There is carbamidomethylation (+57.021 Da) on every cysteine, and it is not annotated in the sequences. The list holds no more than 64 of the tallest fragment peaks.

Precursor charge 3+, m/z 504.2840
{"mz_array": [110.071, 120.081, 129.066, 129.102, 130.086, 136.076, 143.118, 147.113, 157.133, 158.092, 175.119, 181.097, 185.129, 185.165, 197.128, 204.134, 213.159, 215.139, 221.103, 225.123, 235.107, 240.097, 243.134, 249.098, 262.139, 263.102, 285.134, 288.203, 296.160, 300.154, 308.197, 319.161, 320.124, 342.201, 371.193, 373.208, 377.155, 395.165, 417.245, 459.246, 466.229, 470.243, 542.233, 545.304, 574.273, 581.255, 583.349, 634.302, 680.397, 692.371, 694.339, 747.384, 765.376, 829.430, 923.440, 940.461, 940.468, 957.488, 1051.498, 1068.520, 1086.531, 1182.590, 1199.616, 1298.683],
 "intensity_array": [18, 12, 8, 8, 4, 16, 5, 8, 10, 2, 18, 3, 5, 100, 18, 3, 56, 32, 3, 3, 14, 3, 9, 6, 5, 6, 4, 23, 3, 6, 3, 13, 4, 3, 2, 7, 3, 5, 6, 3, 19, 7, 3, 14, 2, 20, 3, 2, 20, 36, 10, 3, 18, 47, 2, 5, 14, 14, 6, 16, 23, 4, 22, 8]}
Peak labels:
110.071: imm(H)
120.081: imm(F)
158.092: y1-NH3
175.119: y1
185.165: a2
213.159: b2
215.139: int. LE-CO
225.123: int. LE-H2O
243.134: int. LE
285.134: int. HF
288.203: y2
342.201: int. VLE
371.193: int. LEQ
377.155: int. EQH-H2O
395.165: int. EQH
417.245: y3
470.243: y7-H2O²⁺
542.233: int. EQHF
545.304: y4
692.371: y5
829.430: y6
940.461: y7-NH3
957.488: y7
1068.520: y8-H2O
1086.531: y8
1182.590: y9-NH3
1199.616: y9
1298.683: y10
Hits:
1. VLVLEQHFQELR, 0.99
Formula: C69H111N19O19
Bonds covered: 10 of 11
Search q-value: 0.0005
Precursor neutral mass: 1509.830 Da
Residues the ladder does not order: V1-L2

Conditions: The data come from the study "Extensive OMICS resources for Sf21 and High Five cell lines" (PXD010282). The study covers Spodoptera frugiperda and Trichoplusia ni. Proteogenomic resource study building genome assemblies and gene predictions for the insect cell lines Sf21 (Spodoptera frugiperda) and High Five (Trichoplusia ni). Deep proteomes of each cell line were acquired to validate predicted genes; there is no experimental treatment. Protease: trypsin. Note that fragments of known charge are reported as if singly charged.